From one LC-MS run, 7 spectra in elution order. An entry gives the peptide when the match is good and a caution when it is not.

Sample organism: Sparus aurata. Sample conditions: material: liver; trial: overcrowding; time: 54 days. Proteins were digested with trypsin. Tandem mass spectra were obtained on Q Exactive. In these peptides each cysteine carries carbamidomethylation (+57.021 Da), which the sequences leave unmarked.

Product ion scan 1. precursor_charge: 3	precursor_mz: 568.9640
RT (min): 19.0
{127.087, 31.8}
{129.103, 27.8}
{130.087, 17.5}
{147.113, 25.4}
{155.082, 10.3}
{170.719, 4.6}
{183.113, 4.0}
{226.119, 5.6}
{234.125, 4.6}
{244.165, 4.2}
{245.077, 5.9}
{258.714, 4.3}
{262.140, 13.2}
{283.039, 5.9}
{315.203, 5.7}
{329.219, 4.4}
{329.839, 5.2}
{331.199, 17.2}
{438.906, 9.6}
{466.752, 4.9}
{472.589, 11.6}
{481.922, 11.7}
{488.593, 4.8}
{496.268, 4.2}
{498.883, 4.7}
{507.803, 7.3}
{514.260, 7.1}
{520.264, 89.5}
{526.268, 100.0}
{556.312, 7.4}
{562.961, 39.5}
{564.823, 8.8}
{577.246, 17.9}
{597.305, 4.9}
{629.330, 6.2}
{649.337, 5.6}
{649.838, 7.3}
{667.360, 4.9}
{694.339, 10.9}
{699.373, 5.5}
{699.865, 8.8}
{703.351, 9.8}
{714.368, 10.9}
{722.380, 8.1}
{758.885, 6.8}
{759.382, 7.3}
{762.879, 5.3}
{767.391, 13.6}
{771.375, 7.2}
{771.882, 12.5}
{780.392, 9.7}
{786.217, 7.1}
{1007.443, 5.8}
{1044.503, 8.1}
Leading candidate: GPPRPRPVRDGEEDK 90%
Bonds covered: 5 of 14
Taxon: Sparus aurata
Order taken from the database: G1-P2, P3-R6, P7-D10, G11-E13
Ion assignments: 127.087 a2, 129.103 y1-H2O, 130.087 y1-NH3, 147.113 y1, 155.082 b2, 234.125 b3-H2O, 262.140 y2, 331.199 b6++, 556.312 b10-NH3++, 562.961 precursor-H2O+++, 564.823 b10++, 577.246 y5, 722.380 b13++, 767.391 y13-NH3++, 771.375 b14-NH3++, 771.882 b14-NH3++ M+1, 1044.503 y9

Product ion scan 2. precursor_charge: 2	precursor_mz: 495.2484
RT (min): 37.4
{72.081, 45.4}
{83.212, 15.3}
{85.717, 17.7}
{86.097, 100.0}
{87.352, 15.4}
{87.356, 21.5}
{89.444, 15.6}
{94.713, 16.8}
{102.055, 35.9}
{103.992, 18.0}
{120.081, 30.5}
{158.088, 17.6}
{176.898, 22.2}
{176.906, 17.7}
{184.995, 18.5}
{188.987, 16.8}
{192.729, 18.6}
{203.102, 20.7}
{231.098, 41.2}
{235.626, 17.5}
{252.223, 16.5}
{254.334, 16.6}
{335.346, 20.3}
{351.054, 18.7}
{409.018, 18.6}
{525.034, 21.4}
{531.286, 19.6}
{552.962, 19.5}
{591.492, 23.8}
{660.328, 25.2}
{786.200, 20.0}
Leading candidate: TVEELDQR 90%
Bonds covered: 2 of 7
Taxon: Sparus aurata
Order taken from the database: T1-E3, L5-R8
Ion assignments: 72.081 immonium V, 86.097 immonium L/I, 102.055 immonium E, 531.286 y4, 660.328 y5

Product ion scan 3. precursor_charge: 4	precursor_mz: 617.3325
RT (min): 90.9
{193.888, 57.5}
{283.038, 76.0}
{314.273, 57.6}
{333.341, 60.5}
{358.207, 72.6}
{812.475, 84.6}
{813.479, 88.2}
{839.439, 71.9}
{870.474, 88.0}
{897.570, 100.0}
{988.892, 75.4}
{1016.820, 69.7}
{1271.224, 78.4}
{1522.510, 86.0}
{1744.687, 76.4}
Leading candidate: LRPAFLGGIMQGSGNKPPGMVPNK 60%
Ion assignments: 358.207 y3, 812.475 b8, 813.479 b8 M+1, 839.439 y8

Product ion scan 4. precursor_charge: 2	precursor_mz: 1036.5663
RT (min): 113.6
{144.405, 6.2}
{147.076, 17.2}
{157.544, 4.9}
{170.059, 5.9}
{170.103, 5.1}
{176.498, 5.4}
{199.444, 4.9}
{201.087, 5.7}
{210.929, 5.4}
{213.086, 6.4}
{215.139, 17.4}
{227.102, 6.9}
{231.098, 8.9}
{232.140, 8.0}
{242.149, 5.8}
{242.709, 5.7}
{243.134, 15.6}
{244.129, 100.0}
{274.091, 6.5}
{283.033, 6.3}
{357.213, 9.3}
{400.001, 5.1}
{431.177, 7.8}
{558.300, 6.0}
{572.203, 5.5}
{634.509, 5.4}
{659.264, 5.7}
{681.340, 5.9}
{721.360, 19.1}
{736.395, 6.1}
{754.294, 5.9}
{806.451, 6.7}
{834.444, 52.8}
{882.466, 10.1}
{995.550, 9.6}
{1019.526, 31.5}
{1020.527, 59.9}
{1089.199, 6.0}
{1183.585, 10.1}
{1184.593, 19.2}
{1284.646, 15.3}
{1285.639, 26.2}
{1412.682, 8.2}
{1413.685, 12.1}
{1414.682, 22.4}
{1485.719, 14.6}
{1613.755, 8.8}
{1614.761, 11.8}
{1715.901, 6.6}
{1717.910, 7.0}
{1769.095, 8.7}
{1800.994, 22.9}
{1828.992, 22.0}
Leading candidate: SRNVTYLPSGQGTLLQLPQ 90%
Bonds covered: 7 of 18
Taxon: Sparus aurata
Order taken from the database: S1-T5, P8-T13, L14-Q16
Ion assignments: 147.076 y1, 227.102 y2-NH3, 244.129 y2, 357.213 y3, 558.300 b5, 681.340 b13++, 721.360 b6, 806.451 a7, 834.444 b7, 1715.901 b16, 1800.994 a17, 1828.992 b17

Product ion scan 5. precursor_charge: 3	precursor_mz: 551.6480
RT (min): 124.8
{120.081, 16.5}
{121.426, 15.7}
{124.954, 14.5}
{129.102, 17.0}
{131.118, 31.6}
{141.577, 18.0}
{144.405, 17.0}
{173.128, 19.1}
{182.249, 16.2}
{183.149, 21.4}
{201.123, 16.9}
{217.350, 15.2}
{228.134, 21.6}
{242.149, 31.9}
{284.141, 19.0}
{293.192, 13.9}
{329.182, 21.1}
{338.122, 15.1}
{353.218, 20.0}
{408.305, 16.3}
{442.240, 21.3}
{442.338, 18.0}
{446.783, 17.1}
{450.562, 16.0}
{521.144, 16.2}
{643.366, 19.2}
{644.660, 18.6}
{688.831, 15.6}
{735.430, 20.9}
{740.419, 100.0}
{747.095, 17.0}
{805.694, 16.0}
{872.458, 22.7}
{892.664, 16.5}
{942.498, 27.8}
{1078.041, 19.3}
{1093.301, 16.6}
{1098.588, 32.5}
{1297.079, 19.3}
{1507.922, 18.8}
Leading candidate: LQSIIGVAMPLFHAR 90%
Bonds covered: 6 of 14
Taxon: Sparus aurata
Order taken from the database: L1-Q2, G6-V7, A8-M9, L11-R15
Ion assignments: 120.081 immonium F, 228.134 int. GVA, 242.149 b2, 329.182 b3, 643.366 y5, 740.419 y6, 942.498 y8, 1098.588 y10

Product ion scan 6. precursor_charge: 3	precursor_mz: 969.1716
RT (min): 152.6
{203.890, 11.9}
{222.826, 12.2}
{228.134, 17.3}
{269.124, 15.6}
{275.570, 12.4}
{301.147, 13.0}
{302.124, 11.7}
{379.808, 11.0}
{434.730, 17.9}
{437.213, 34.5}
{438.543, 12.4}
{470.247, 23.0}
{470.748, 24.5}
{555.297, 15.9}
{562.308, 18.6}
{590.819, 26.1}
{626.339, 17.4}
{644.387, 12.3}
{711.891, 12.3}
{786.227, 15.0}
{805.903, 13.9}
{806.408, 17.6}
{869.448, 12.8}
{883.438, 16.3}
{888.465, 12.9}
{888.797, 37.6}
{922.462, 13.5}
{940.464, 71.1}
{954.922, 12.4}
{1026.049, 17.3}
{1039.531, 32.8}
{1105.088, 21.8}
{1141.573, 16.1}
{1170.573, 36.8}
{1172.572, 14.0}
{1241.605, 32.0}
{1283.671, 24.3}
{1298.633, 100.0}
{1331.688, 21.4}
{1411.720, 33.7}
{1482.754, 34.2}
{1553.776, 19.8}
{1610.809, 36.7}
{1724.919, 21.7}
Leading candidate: TAAPGGGSVSAAIAALGAALGAMVGQMTYGKR 90%
Bonds covered: 11 of 31
Taxon: Sparus aurata
Order taken from the database: T1-A3, P4-L16, Q26-R32
Ion assignments: 269.124 int. PGGG, 301.147 int. GGSV, 437.213 b6-H2O, 805.903 y16++, 806.408 y16++ M+1, 883.438 y7, 922.462 y8-H2O, 940.464 y8, 1039.531 y9, 1170.573 y10, 1241.605 y11, 1298.633 y12, 1331.688 y29++, 1411.720 y13, 1482.754 y14, 1553.776 y15, 1610.809 y16

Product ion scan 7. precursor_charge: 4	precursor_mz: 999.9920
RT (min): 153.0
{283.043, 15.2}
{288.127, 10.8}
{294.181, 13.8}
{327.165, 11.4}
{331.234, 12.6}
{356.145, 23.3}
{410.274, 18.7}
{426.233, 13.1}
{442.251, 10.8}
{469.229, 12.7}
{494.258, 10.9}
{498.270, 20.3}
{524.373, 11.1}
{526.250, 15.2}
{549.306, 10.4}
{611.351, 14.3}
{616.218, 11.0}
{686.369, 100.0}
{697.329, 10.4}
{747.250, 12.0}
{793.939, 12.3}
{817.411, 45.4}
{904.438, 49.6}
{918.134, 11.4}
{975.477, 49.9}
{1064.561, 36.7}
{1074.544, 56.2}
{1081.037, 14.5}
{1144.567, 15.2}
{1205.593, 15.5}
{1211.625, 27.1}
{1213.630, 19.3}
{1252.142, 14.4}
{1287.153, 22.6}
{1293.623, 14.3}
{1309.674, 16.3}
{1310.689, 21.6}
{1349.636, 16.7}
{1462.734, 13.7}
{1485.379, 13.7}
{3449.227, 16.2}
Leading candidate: KAPLPADLEEFVEGSGDDGFIVFTLGSMVASMPEEIAK 90%
Bonds covered: 13 of 37
Taxon: Sparus aurata
Order taken from the database: K1-L4, P5-E10, E13-T24, G26-S27, P33-E35, I36-K38
Ion assignments: 331.234 y3, 356.145 int. PEE, 410.274 b4, 469.229 int. PEEI, 494.258 int. PLPAD, 526.250 int. PADLE, 686.369 y6, 817.411 y7, 904.438 y8, 975.477 y9, 1064.561 b10, 1074.544 y10, 1205.593 y11, 1211.625 b11, 1310.689 b12, 1349.636 y13, 1462.734 y14